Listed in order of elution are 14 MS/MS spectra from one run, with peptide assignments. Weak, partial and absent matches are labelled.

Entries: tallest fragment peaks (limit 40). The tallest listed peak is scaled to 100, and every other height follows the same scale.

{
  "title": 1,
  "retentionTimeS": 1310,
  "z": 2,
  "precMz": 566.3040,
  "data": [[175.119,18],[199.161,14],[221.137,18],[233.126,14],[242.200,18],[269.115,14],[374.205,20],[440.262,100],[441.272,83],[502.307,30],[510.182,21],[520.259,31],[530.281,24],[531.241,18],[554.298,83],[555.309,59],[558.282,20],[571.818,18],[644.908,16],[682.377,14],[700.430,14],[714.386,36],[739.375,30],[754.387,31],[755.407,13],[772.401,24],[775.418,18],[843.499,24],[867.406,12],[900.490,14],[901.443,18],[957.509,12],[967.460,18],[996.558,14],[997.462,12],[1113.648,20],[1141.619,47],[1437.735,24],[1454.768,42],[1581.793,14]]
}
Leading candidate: no confident match
A peptide near this m/z would explain some peaks: IKPYLLNNGQNPPAR (3+), giving y1 175.119, y4 440.262, b4 502.307, y5 554.298, y7 739.375, y9 967.460

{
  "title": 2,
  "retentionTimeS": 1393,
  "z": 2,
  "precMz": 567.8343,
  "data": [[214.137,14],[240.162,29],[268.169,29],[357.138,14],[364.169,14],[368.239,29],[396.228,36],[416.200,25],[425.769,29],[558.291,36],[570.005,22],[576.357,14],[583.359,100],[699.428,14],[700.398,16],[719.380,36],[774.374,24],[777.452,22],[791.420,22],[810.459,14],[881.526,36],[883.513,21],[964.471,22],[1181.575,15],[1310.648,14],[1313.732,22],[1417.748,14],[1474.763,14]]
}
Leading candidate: no peptide assigned

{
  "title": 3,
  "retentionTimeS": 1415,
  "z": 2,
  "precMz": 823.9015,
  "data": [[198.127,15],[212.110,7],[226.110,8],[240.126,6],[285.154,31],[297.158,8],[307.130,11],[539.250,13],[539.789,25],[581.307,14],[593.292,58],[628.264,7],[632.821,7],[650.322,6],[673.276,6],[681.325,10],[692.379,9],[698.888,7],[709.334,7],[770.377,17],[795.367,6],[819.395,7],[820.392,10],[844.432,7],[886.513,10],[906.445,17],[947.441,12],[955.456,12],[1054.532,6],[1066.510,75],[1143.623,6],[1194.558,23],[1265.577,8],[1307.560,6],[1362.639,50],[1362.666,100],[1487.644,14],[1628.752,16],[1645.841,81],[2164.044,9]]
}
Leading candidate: GAPRADAMAPAGRPPDP, 0.85; alternatively something else, 0.15
Mass error: -6.7 ppm
Assigned peaks:
1066.510 b12
1194.558 y12
770.377 b8
198.127 a3
581.307 y5
297.158 internal APAG
1265.577 y13
226.110 b3
795.367 y16++

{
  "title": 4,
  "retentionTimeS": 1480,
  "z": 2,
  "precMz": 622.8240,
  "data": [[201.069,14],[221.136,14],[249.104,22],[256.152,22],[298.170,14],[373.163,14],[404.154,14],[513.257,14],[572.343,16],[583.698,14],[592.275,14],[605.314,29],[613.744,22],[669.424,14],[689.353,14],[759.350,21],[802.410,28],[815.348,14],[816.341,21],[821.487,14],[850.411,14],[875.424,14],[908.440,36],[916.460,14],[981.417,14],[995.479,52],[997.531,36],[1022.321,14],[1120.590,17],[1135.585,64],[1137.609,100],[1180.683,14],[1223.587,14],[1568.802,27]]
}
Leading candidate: no confident match

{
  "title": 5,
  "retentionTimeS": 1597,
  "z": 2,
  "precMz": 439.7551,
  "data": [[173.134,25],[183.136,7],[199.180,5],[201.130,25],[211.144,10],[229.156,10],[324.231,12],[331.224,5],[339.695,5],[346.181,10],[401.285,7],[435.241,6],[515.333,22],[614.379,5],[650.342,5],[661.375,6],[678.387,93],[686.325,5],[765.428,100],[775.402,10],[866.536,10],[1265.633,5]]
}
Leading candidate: ISYNLLR, 0.85; alternatively something else, 0.15
Mass error: -7.4 ppm
Assigned peaks:
765.428 y6
678.387 y5
173.134 a2
201.130 b2
515.333 y4
346.181 b3-H2O
401.285 y3
661.375 y5-NH3
339.695 y5++

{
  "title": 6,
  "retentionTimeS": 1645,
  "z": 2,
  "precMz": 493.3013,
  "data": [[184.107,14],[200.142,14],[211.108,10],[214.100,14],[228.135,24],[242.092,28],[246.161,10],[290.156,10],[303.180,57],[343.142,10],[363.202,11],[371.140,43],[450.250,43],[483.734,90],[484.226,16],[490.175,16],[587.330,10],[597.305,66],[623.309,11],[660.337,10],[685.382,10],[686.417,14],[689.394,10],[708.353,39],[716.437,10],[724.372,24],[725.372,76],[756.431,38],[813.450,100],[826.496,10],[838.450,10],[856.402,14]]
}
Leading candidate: none found

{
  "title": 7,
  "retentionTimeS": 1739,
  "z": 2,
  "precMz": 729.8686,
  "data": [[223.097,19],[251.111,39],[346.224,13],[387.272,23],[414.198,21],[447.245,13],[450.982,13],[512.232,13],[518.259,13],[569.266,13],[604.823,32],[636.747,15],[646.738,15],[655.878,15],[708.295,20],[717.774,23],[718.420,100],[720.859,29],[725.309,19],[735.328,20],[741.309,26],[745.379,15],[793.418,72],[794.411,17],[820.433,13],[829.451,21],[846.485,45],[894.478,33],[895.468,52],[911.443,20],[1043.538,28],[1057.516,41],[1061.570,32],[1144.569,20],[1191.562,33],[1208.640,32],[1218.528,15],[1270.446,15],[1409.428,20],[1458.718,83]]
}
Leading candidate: SYFSQQPAYVLR, 0.90
Mass error: -5.3 ppm
Assigned peaks:
718.420 y6
1458.718 p
846.485 y7
1061.570 y9
1208.640 y10
604.823 y10++
720.859 p-H2O++
741.309 b6
387.272 y3
829.451 y7-NH3

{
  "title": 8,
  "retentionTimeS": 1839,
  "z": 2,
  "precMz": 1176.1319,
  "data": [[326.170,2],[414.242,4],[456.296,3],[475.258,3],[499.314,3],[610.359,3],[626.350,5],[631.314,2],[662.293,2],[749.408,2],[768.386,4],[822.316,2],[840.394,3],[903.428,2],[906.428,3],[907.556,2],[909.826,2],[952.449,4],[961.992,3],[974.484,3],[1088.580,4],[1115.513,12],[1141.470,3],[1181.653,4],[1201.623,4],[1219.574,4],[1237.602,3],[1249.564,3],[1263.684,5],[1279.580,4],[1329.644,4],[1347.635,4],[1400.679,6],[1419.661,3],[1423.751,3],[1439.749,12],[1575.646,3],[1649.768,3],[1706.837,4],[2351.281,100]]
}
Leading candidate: no reliable match

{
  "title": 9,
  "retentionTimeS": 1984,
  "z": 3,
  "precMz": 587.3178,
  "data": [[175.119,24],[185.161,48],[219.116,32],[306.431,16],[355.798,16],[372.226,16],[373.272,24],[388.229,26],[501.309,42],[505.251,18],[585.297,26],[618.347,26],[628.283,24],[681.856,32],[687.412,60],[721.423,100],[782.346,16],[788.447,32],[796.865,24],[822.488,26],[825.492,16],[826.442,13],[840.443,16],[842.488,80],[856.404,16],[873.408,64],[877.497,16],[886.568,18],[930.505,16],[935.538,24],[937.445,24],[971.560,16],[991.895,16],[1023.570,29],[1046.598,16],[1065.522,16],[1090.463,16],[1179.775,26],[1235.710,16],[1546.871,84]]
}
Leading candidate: no peptide assigned

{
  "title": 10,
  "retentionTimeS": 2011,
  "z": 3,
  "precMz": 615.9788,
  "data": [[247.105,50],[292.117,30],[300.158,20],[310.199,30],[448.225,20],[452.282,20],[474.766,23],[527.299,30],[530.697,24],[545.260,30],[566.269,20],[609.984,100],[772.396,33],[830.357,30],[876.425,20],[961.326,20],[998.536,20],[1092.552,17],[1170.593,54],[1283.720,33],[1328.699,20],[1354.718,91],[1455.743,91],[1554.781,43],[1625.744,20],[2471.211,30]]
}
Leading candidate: QYVTALNIIHYMHDK, 0.80; alternatively something else, 0.20
Assigned peaks:
609.984 p-H2O+++
1354.718 y11
1455.743 y12
1170.593 y9
1554.781 y13
772.396 b7-H2O
527.299 internal IIHY
545.260 b5-H2O
830.357 y6
998.536 b9-H2O

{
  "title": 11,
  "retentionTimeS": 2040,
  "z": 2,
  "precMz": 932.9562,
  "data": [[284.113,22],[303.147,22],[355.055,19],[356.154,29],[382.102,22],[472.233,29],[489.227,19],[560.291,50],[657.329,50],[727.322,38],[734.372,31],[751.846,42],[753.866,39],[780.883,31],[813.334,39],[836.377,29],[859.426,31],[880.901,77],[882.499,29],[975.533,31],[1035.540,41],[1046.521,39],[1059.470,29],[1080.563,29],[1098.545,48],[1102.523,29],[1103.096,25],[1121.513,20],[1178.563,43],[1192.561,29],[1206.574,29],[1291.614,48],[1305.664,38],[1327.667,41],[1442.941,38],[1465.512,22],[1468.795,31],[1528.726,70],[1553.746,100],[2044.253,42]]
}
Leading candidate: LPTPEEYQTFVAQVDK, 0.75; alternatively something else, 0.25
Assigned peaks:
1553.746 y13
560.291 y5
1178.563 a10
1035.540 y9
1327.667 y11
1305.664 b11
1059.470 b9
472.233 y4-NH3
1206.574 b10

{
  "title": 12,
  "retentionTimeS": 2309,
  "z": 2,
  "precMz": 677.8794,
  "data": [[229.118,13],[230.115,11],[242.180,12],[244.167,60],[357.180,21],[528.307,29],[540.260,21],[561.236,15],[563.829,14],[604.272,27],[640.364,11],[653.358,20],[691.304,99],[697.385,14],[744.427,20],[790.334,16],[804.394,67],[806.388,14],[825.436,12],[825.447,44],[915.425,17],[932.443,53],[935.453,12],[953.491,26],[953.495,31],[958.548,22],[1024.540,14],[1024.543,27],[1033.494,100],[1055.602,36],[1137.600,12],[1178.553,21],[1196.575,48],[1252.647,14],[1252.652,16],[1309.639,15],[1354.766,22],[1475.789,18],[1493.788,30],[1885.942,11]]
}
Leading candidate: LDAPTLDDLLLR, 0.85; alternatively something else, 0.15
Mass error: -4.5 ppm
Assigned peaks:
1055.602 y9
528.307 y9++
958.548 y8
1354.766 p
744.427 y6
563.829 y10++
229.118 b2

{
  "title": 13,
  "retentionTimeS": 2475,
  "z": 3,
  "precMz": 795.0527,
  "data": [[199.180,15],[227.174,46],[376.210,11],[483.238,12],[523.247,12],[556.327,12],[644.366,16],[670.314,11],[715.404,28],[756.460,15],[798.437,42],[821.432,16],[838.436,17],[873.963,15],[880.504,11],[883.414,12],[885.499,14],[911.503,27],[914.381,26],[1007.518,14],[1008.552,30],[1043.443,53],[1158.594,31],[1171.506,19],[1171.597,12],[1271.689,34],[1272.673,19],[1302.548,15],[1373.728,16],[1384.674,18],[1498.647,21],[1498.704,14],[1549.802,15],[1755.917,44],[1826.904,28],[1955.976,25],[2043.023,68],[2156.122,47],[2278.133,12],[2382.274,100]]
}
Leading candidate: GIPVIIYEPVMQEDEFFNSR, 0.90
Mass error: -8.5 ppm
Assigned peaks:
1043.443 y8
914.381 y7
1498.647 y12
1171.506 y9
1302.548 y10
756.460 b7
885.499 b8
523.247 y4
670.314 y5

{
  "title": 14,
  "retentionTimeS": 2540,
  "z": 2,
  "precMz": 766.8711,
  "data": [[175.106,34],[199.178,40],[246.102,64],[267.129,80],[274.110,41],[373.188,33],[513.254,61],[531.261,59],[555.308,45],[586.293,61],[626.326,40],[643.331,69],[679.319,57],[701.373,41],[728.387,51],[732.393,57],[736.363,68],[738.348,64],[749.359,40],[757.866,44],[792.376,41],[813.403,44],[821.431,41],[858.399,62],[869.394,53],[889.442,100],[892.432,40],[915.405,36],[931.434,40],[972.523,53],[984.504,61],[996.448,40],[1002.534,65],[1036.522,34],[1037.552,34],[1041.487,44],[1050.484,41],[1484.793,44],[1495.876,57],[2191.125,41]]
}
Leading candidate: unidentified

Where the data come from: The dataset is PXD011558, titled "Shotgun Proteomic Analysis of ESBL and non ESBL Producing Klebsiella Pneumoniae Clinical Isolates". Sample source (organism): Klebsiella pneumoniae subsp. pneumoniae KP5-1. Protease used: trypsin. Data acquired on TripleTOF 5600.